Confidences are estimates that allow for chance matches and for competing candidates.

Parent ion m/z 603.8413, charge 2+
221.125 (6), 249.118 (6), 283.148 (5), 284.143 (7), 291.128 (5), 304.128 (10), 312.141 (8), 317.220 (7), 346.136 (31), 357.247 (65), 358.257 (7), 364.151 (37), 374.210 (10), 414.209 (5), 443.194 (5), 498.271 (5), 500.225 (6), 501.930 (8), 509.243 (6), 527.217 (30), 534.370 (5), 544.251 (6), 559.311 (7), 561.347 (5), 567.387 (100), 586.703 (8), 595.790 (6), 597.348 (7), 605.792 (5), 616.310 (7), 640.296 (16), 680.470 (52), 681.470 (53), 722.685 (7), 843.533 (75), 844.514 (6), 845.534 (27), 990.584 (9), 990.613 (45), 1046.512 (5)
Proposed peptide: N(deam)TFYLPIPLK - 98%
Mods: deamidation on N1 | Calculated mass: 1205.6696 Da | Bond coverage: 5 of 9 | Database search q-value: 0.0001
Assigned peaks: 567.387 is y5 | 843.533 is y7 | 357.247 is y3 | 680.470 is y6 | 990.613 is y8 | 364.151 is b3 | 346.136 is b3-18 | 527.217 is b4 | 640.296 is b5 | 374.210 is int(YLP)

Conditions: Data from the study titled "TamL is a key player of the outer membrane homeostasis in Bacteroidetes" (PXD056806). The specimen is from Flavobacterium johnsoniae. The sample: medium: CYE medium. Digestion of the proteins employed trypsin. The experiment used timsTOF Pro as its mass spectrometer.